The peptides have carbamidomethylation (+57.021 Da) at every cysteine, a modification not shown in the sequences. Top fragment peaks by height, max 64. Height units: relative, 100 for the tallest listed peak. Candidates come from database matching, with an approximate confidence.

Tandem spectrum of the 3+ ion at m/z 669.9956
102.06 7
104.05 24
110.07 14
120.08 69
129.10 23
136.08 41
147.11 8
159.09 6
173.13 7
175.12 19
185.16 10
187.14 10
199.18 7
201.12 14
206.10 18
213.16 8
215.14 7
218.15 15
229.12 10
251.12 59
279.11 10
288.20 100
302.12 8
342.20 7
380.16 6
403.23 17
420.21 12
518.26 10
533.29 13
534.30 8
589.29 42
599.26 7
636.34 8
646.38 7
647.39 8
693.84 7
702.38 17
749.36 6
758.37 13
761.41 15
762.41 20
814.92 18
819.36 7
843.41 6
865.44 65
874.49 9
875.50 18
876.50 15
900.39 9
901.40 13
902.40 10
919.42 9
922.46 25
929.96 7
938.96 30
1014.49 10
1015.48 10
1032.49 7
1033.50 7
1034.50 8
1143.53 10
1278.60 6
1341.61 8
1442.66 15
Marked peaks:
- y1, 175.12
- y2, 288.20
- y3, 403.23
- y4, 518.26
- y5, 589.29
- y6, 702.38
- y7, 865.44
- y8, 922.46
- y12++, 693.84
- y13++, 758.37
- y14++, 814.92
- y16++, 938.96
- b2, 279.11
- b3, 380.16
- b10, 1143.53
- y13-H2O++, 749.36
- y16-H2O++, 929.96
- a2, 251.12
- int TL-CO, 187.14
- int DL-CO, 201.12
- int TL, 215.14
- int DL, 229.12
- immonium E, 102.06
- immonium M, 104.05
- immonium F, 120.08
- immonium Y, 136.08
Shortlist:
1. MFTLEDTLLGYIADDLR with a sodium ion in place of a proton (+21.982 Da) (unlocalised) | 90%
From protein: ADP-ribosyl cyclase/cyclic ADP-ribose hydrolase 1 (Cd38, P56528)
Protein positions: 146-162
Organism: Mus musculus
Precursor neutral mass: 2006.965 Da

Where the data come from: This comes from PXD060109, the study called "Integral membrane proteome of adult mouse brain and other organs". Organism of origin: Mus musculus. Conditions of this sample: genotype: wild type; material: spleen; extract: integral membrane fraction (carbonate-extracted); time: adult. The protein sample was treated with trypsin for digestion.